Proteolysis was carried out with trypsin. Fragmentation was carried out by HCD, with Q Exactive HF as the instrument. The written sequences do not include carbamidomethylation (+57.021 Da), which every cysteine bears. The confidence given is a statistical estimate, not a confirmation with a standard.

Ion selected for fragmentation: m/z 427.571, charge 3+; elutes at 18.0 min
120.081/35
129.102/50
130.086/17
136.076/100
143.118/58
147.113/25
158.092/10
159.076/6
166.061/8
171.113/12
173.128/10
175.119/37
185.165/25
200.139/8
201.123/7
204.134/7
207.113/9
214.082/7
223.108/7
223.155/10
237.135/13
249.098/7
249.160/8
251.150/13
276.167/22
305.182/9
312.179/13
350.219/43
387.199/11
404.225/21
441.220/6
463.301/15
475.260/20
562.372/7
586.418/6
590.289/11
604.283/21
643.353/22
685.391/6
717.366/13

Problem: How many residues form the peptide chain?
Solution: Residue count: 11.

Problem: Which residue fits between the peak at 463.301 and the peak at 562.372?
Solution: The interval measures 99.071 and matches valine (V), residue mass 99.068.

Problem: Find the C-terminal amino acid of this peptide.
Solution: Arginine (R)

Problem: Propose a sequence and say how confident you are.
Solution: IVHLVEDAQTR
Est. probability: 0.99

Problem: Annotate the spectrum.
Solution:
m/z 175.119: y1 +R
m/z 276.167: y2 +T
m/z 404.225: y3 +Q
m/z 475.260: y4 +A
m/z 590.289: y5 +D
m/z 350.219: b3 +IVH
m/z 463.301: b4 +L
m/z 562.372: b5 +V
m/z 158.092: y1-NH3
m/z 387.199: y3-NH3
m/z 185.165: a2

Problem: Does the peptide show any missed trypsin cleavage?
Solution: Missed sites: 0.